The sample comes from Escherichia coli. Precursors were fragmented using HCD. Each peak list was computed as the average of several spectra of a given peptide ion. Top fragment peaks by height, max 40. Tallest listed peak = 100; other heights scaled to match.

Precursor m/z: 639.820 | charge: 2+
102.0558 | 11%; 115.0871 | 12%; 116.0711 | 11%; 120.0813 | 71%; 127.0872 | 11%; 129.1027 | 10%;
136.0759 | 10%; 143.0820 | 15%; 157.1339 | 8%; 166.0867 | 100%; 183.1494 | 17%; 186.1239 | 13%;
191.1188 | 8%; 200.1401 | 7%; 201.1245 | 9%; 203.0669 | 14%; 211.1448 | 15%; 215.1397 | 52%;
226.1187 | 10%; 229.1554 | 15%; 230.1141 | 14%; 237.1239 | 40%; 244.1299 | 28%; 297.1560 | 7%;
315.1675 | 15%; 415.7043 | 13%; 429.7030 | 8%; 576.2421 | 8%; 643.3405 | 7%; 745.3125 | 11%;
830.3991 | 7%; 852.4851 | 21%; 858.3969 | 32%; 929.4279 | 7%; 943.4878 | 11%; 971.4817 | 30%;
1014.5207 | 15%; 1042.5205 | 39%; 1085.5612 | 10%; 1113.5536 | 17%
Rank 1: SDEEGRALLAAF (prob. 0.98)
Modifications: none; Formula: C55H87N15O20; Monoisotopic mass: 1277.6252 Da; Matched intensity: 58%; Backbone bonds with an ion: 6 of 11; Protein match: Large ribosomal subunit protein uL5 (rplE, P62399); Location: 162-173; Species: Escherichia coli; Stretches of unproven order: S1-D2, E3-A7
Marked peaks:
102.0558: imm. E
115.0871: int(AA-28)
120.0813: imm. F
143.0820: int(AA)
166.0867: y1
203.0669: b2
237.1239: y2
429.7030: b8^2
745.3125: b7
830.3991: a8
858.3969: b8
943.4878: a9
971.4817: b9
1014.5207: a10
1042.5205: b10
1085.5612: a11
1113.5536: b11